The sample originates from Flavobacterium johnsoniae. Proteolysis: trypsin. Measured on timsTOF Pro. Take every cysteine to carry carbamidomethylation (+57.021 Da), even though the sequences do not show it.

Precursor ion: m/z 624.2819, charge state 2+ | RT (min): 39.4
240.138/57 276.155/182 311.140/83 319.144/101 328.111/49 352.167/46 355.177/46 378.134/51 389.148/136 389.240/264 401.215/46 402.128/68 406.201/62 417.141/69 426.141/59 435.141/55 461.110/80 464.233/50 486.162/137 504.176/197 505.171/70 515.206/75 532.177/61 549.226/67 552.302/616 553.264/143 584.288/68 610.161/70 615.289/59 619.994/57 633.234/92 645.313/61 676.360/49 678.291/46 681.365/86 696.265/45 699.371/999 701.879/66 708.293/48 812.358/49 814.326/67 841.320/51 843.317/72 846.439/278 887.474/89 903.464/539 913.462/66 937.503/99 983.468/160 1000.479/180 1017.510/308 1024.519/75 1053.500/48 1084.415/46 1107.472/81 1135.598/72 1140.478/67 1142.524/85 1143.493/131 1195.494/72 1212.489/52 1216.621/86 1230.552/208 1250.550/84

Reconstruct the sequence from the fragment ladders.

The neutral mass calculated from the precursor m/z 624.2819 and charge 2+ is 1246.549 Da.

The y series goes from the C-terminus, and its starting value is water plus a proton (19.018):
y2 276.155: +257.137 = a gap that could be E + K, or R + T
y3 389.240: +113.085 = L/I
y4 552.302: +163.062 = Y
y5 699.371: +147.069 = F
y6 846.439: +147.068 = F
y7 903.464: +57.025 = G
y8 1017.510: +114.046 = N
Delta (MH+ - last y): 230.05 = a mass that would fit D + D

b series, N-terminal end first, starting from the mass of a proton (1.007):
b ion 402.128: +401.121 = a gap, not read here
b ion 696.265: +294.137 = a mass that would fit F + F

Result: [230.05 Da]NGFFYL[257.137 Da], incomplete where a mass is shown. Leu and Ile weigh the same, so both are written L.

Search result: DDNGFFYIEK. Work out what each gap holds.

- DD: calculated 230.054, observed 230.05
- EK: calculated 257.138, observed 257.137
Peptide mass: 1246.551 Da (calculated).

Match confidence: almost certain, 99%
Fragment matches:
ion	m/z
y5	699.371
y4	552.302
y7	903.464
y8	1017.510
y6	846.439
y3	389.240
y2	276.155
y8-17	1000.479
int FYIE	553.264
y5-18	681.365
int FY	311.140
b4	402.128
int YIE	406.201
b5-17	532.177
b7-18	841.320
b9-17	1084.415
int GFF	352.167
b6	696.265